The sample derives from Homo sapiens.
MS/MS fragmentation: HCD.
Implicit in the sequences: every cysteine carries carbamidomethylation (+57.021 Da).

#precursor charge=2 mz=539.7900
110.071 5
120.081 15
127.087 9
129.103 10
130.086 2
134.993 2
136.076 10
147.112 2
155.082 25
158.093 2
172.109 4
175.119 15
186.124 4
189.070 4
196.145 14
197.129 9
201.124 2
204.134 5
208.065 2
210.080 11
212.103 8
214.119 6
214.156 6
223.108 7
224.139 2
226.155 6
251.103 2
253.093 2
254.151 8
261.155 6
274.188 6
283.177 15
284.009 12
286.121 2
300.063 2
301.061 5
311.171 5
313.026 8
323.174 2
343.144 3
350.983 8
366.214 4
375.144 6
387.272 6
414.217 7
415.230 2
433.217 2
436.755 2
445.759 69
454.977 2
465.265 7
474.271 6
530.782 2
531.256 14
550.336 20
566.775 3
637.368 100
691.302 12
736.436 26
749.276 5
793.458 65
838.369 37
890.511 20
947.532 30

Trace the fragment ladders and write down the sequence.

Precursor (2+) at m/z 539.7900: neutral mass 1077.565 Da.

The y series is read from the C-terminus and starts from water plus a proton (19.018):
y1 175.119: +156.101 = R
y2 274.188: +99.069 = V
y3 387.272: +113.084 = L/I
y4 550.336: +163.064 = Y
y5 637.368: +87.032 = S
y6 736.436: +99.068 = V
y7 793.458: +57.022 = G
y8 890.511: +97.053 = P
y9 947.532: +57.021 = G
From the last y ion to the intact peptide (MH+): 131.04 = M

With a proton (1.007) as the starting point, the b ladder from the N-terminus reads:
b2 189.070: +188.063 = possibly G + M, or S + T
b3 286.121: +97.051 = P
b4 343.144: +57.023 = G

The matching peptide is MGPGVSYLVR; 1077.564 Da is its calculated mass. Caveat: nothing in these steps tells L from I.

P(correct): 0.99
Explained peaks: 127.087 is GP-CO internal; 136.076 is Y immonium; 155.082 is GP internal; 158.093 is y1-NH3; 175.119 is y1; 189.070 is b2; 212.103 is GPG internal; 223.108 is SY-CO internal; 251.103 is SY internal; 254.151 is PGV internal; 274.188 is y2; 286.121 is b3; 311.171 is GPGV internal; 343.144 is b4; 387.272 is y3; 436.755 is y8-H2O²⁺; 445.759 is y8²⁺; 465.265 is y9-H2O²⁺; 474.271 is y9²⁺; 530.782 is parent-H2O²⁺; 550.336 is y4; 637.368 is y5; 736.436 is y6; 793.458 is y7; 890.511 is y8; 947.532 is y9